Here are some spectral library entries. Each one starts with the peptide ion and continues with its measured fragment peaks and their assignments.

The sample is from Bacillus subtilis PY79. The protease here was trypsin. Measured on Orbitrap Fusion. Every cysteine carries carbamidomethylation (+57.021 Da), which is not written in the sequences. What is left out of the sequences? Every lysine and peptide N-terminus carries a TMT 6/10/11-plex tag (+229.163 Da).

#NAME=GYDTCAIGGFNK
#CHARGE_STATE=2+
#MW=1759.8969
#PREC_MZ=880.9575
          mass/charge    relative abundance                 label
=================================================================
              259.267                   999
              272.172                   500
              230.171                   318             whole tag
              444.303                   275
              565.284                   235                    b3
              766.469                   177
              897.401                   167                    b6
              826.363                   144                    b5
              751.433                   141                    y5
              110.071                   117
              331.219                   102
              175.119                    93
             1602.780                    84
              798.368                    82                    a5
              869.406                    81                    a6
             1010.484                    72                    b7
              287.192                    67                    b1
              376.277                    65                    y1
              738.474                    56
              490.320                    52                    y2
              864.517                    51                    y6
             1176.573                    51
              176.160                    50
              188.160                    46
              422.261                    44                    a2
             1124.526                    44                    b9
              450.257                    42                    b2
              416.308                    41
              255.146                    40
              666.332                    37                    b4
              982.490                    37                    a7
              694.411                    36                    y4
             1196.634                    35                    y9
              935.554                    35                    y7
              920.553                    35
              452.268                    32
             1067.507                    32                    b8
              323.172                    32
              573.318                    31
              516.297                    30
              178.234                    30
              432.236                    25
              903.529                    24
              266.125                    23
              541.357                    23
              303.224                    22
              735.354                    22
              485.211                    22
             1243.604                    21
              271.181                    21
             1095.585                    20                    y8
              426.293                    20
              259.197                    20                    a1
              806.391                    19
              493.299                    19
              637.390                    18                    y3
              120.081                    18                 Imm-F
              431.194                    18
              655.437                    17
              473.293                    17                y2-NH3
              248.181                    17
              460.231                    17
              254.161                    17
              628.836                    16
END
Confidence: confident

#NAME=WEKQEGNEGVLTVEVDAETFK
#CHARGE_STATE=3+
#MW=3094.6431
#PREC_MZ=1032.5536
          mass/charge    relative abundance                 label
=================================================================
              259.266                   999
             1516.783                   700                    b9
             1615.855                   362                   b10
              230.170                   302             whole tag
             1587.858                   260                   a10
              593.315                   211
              706.399                   202
             1459.762                   200                    b8
              932.495                   190
             1728.935                   168                   b11
             1330.716                   163                    b7
              376.276                   156                    y1
             1045.579                   143
              824.473                   128                    y5
             1431.766                   126                    a8
              624.393                   124                    y3
             1159.653                   122                    b5
              523.345                   115                    y2
             1811.974                   102               b12-H2O
              939.501                    96                    y6
             1038.568                    80                    y7
              477.324                    74
              178.236                    62
             1167.604                    61                    y8
              614.383                    57
             1358.663                    50
             1569.833                    47
              233.129                    45
             1131.645                    45
              261.124                    45
              794.934                    43
              176.160                    43
              545.294                    42                    b2
              753.438                    38                    y4
              750.387                    37              b9-NH3²⁺
              893.985                    37
              416.250                    37                    b1
              227.103                    36
              751.442                    36
              188.160                    36
              758.397                    36
             1030.609                    35                    b4
              904.498                    33
             1049.595                    33
              608.842                    31                  b6²⁺
              136.076                    30
              110.071                    30
              803.455                    30
              916.002                    30
              332.161                    29
             1017.582                    29
              201.124                    28           TV internal
              301.208                    28
              464.273                    27
              897.980                    26
              235.120                    26
              610.251                    25
             1266.673                    25                    y9
              651.866                    24
              818.485                    24
              248.182                    23
              388.255                    22                    a1
              850.978                    22
              592.139                    21
END
Confidence: confident